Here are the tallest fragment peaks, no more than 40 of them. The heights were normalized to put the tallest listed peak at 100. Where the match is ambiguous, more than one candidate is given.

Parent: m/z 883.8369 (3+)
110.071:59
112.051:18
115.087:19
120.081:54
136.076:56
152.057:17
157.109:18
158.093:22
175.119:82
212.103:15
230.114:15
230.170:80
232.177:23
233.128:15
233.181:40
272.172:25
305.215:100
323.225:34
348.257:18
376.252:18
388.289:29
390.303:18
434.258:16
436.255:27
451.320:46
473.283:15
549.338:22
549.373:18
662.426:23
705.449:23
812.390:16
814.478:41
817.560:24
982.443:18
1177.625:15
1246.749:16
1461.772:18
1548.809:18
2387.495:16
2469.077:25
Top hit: [TMTpro]-NIK[TMTpro]HSGNITFDEIVNIAR (high, 90%)
Mods: a TMTpro tag on the N-terminus and a TMTpro tag on K3
Elemental formula: C105[13C]14H195N29[15N]4O34
Mass error: -0.2 ppm
Share of listed intensity explained: 38%
Precursor neutral mass: 2648.489 Da
Residues whose order the peaks leave open: N1-H4, G6-I8, T9-D11, E12-V14, N15-A17
Peak annotations:
- imm H, 110.071
- imm F, 120.081
- y1-H2O, 157.109
- y1-NH3, 158.093
- y1, 175.119
- cleaved tag, 305.215
- y4, 473.283
- y7, 814.478
- y10, 1177.625
- y13, 1461.772
- y14, 1548.809

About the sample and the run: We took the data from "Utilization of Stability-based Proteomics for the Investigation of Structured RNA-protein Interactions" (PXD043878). This one is from Homo sapiens. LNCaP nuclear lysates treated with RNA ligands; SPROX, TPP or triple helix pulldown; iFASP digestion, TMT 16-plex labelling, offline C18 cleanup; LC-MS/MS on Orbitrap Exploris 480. Conditions of this sample: strain: LNCaP; material: nuclear lysate. Proteolysis was carried out with trypsin. Instrument: Orbitrap Exploris 480; fragmentation: HCD.